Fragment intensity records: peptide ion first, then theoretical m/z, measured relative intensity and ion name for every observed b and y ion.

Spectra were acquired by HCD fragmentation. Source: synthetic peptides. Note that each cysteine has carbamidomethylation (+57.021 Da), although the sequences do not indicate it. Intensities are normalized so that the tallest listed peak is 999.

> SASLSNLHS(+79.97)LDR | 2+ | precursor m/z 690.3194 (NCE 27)
159.076	230	b2
175.119	470	y1
246.108	500	b3
290.146	160	y2
359.193	120	b4
403.230	230	y3
446.225	120	b5
467.711	60	y7++
511.227	370	y8++
560.267	100	b6
567.769	450	y9++
570.228	370	y4
603.264	60	b11++
611.285	999	y10++
646.803	100	y11++
673.352	260	b7
707.287	370	y5
810.410	220	b8
820.371	210	y6
934.414	340	y7
977.409	50	b9
1021.446	769	y8
1134.530	120	y9
1205.520	70	b11
1221.562	80	y10

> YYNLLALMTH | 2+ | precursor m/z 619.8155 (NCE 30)
156.077	619	y1
257.124	639	y2
327.134	559	b2
388.165	500	y3
441.177	829	b3
501.249	380	y4
554.261	250	b4
572.286	999	y5
685.370	949	y6
798.454	350	y7
912.497	849	y8
1075.560	160	y9

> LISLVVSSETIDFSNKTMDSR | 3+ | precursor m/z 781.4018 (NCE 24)
227.175	240	b2
262.151	80	y2
314.207	80	b3
427.292	40	b4
526.360	120	b5
815.872	120	y14++
859.388	360	y15++
908.923	679	y16++
958.457	360	y17++
1014.999	120	y18++
1058.515	999	y19++

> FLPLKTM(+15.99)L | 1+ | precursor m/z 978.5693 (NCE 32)
261.160	330	b2
279.137	90	y2
358.213	330	b3
380.185	160	y3
471.297	60	b4
508.280	589	y4
621.364	90	y5
700.439	340	b6
718.417	999	y6
831.501	60	y7